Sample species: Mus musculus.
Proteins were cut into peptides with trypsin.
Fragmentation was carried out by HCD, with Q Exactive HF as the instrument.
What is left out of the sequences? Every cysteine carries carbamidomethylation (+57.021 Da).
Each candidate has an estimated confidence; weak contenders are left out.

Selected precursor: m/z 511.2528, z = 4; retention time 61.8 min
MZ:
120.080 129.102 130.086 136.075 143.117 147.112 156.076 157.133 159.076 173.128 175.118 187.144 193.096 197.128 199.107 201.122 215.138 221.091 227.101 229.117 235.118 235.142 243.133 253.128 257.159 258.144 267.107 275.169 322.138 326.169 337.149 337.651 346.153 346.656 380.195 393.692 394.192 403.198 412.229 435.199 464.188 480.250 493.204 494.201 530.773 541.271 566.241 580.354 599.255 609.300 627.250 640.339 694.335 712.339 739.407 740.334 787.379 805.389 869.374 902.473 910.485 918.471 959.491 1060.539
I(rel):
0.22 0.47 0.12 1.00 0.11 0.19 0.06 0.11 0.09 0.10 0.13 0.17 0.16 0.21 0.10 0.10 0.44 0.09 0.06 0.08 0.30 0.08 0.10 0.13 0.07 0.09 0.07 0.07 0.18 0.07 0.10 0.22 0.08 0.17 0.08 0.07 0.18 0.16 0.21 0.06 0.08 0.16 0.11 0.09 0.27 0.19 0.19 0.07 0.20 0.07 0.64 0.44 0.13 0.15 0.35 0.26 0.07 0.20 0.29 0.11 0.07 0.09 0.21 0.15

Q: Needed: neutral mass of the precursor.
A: Computed: 2040.982 Da. Method: (m/z − 1.00728) × 4.

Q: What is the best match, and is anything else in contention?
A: PHYDGGLEITGYVVEHQK
Assignment confidence: 99%

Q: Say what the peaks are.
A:
y1	147.112
y2	275.169
y3	412.229
y4	541.271
y5	640.339
y6	739.407
y7	902.473
y8	959.491
y8++	480.250
y9	1060.539
y9++	530.773
b2	235.118
b6	627.250
b7	740.334
b8	869.374
y1-H2O	129.102
y1-NH3	130.086
y2-H2O	257.159
y2-NH3	258.144
a6	599.255
a7	712.339
TG internal	159.076
IT-CO internal	187.144
GY-CO internal	193.096
IT-H2O internal	197.128
VE-CO internal	201.122
IT internal	215.138
GY internal	221.091
VE internal	229.117
LE internal	243.133
EH internal	267.107
TGY internal	322.138
imm(Y)	136.075

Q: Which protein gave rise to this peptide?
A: Titin (Ttn, A2ASS6), residues 22485 to 22502.

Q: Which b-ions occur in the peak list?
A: b2, b6, b7 and b8.